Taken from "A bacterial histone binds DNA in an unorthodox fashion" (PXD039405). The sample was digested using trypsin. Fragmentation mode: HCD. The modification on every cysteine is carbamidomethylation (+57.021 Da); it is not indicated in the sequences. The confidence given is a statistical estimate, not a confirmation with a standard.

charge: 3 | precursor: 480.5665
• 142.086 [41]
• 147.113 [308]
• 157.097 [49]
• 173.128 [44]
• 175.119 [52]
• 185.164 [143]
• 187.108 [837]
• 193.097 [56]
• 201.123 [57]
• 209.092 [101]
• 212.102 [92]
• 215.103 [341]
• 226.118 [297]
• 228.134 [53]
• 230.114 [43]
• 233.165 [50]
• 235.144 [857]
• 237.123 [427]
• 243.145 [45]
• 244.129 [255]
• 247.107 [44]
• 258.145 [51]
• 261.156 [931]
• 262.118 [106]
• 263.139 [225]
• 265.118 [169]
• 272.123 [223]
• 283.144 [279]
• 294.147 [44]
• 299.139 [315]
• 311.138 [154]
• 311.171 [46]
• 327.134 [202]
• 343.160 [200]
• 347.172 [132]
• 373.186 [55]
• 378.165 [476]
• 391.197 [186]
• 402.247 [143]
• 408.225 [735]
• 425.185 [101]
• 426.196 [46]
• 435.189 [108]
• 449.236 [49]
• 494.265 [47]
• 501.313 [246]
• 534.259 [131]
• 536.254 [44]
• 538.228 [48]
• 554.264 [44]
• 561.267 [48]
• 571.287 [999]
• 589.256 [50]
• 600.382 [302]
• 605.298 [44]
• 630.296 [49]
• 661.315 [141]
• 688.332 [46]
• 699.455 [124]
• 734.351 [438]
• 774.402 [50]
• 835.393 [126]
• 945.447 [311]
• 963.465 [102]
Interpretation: YVDVGATYYFNK
Certainty: confident, 99%
Modified residues: none | Formula: C69H94N14O20 | Bonds covered: 10 of 11 | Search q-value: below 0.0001 | From protein: Outer membrane porin C (ompC, Q8XE41) | Location: 318-329 | Taxon: Escherichia coli | Measured neutral mass: 1438.678 Da | Order not fixed by the main ion series: Y1-V2
Identified fragments: 147.11 = y1, 261.16 = y2, 408.23 = y3, 571.29 = y4, 734.35 = y5, 835.39 = y6, 963.47 = y8, 263.14 = b2, 378.17 = b3, 534.26 = b5, 605.30 = b6, 243.15 = y2-H2O, 244.13 = y2-NH3, 391.20 = y3-NH3, 554.26 = y4-NH3, 945.45 = y8-H2O, 630.30 = y11-NH3^2, 688.33 = b7-H2O, 235.14 = a2, 157.10 = internal VG, 187.11 = internal VD-CO, 212.10 = internal GAT-H2O, 215.10 = internal VD, 228.13 = internal VGA, 230.11 = internal GAT, 237.12 = internal TY-CO, 247.11 = internal TY-H2O, 262.12 = internal FN, 265.12 = internal TY, 272.12 = internal DVG, 283.14 = internal YF-CO, 299.14 = internal YY-CO, 311.14 = internal YF, 327.13 = internal YY, 343.16 = internal DVGA, 425.19 = internal YFN
Probably co-isolated: IVSSVEQVVVLNR (3+, m/z 481.28): 175.12 = y1, 402.25 = y3, 501.31 = y4, 600.38 = y5, 699.46 = y6